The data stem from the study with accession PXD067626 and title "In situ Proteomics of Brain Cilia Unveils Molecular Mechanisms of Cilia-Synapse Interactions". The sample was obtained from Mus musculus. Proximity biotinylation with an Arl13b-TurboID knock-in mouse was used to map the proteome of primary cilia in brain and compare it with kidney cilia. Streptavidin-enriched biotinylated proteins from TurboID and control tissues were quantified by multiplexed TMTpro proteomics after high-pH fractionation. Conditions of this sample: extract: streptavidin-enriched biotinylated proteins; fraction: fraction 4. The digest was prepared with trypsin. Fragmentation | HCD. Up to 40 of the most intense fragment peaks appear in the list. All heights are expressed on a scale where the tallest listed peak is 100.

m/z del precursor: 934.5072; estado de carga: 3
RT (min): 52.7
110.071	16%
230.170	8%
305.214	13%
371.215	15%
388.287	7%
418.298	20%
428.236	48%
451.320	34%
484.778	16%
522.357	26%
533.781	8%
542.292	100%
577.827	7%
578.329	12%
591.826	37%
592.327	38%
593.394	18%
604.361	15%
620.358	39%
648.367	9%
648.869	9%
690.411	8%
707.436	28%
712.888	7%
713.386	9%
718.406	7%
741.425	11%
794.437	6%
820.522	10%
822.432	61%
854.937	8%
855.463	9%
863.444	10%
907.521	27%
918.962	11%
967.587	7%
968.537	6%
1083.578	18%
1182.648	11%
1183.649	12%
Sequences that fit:
1) (+304.21)-LGEHNIDVLEGNE(-18.01)QFINAAK(+304.21) (confidence 75%)
2) (+304.21)-LGEHNIDVLE(-18.01)GNEQFINAAK(+304.21) (confidence 10%)
The fragments leave the site open.
Source protein: Trypsin (P00761)
Location: 58-77
Species: Sus scrofa
Peaks accounted for for the leading candidate:
110.071: imm H
305.214: intact tag
371.215: b4++
418.298: b1
428.236: b5++
451.320: y1
484.778: b6++
522.357: y2
533.781: b7-NH3++
542.292: b7++
591.826: b8++
592.327: b8++ iso1
593.394: y3
604.361: b3
648.367: b9++
648.869: b9++ iso1
690.411: y4-NH3
707.436: y4
712.888: b10++
713.386: b10++ iso1
741.425: b4
820.522: y5
855.463: b5
967.587: y6
1083.578: b7
1182.648: b8
1183.649: b8 iso1